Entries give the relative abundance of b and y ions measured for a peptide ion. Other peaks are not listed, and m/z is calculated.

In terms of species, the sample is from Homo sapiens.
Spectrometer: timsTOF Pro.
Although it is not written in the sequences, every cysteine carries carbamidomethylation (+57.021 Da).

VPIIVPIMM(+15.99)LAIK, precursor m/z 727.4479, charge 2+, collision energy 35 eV
(310.213, 5000) <b3>
(423.297, 4546) <b4>
(522.365, 5566) <b5>
(591.353, 6021) <y5>
(619.418, 4092) <b6>
(722.394, 4773) <y6>
(732.502, 4319) <b7>
(932.531, 10000) <y8>
(1031.599, 5000) <y9>
(1144.683, 5566) <y10>

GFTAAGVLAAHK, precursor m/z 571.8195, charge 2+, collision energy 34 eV
(205.097, 760) <b2>
(284.172, 4409) <y2>
(306.145, 3423) <b3>
(355.209, 5029) <y3>
(377.182, 916) <b4>
(426.246, 3394) <y4>
(448.219, 1169) <b5>
(505.241, 324) <b6>
(539.330, 5283) <y5>
(638.398, 1676) <y6>
(695.420, 9438) <y7>
(717.393, 606) <b8>
(766.457, 10000) <y8>
(837.494, 5942) <y9>
(859.467, 859) <b10>
(938.542, 3098) <y10>
(996.526, 507) <b11>

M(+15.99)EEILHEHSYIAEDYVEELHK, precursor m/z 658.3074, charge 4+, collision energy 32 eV
(284.172, 1840) <y2>
(397.256, 1920) <y3>
(406.128, 4800) <b3>
(516.753, 4399) <y8(2+)>
(518.232, 3201) <b8(2+)>
(519.212, 3999) <b4>
(526.298, 6558) <y4>
(561.748, 7681) <b9(2+)>
(581.275, 3999) <y9(2+)>
(632.296, 10000) <b5>
(643.280, 3440) <b10(2+)>
(655.341, 1840) <y5>
(699.822, 2080) <b11(2+)>
(735.340, 5278) <b12(2+)>
(754.409, 5278) <y6>
(857.375, 4319) <b14(2+)>
(898.398, 800) <b7>
(917.473, 880) <y7>
(938.907, 7119) <b15(2+)>
(1032.500, 2400) <y8>

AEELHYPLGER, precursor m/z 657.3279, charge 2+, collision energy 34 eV
(304.162, 3162) <y2>
(330.130, 4194) <b3>
(361.183, 2299) <y3>
(443.214, 2413) <b4>
(474.267, 2529) <y4>
(571.320, 10000) <y5>
(580.273, 7529) <b5>
(734.383, 5518) <y6>
(743.336, 6035) <b6>
(840.389, 2413) <b7>
(871.442, 2700) <y7>
(984.526, 3506) <y8>
(1113.569, 2988) <y9>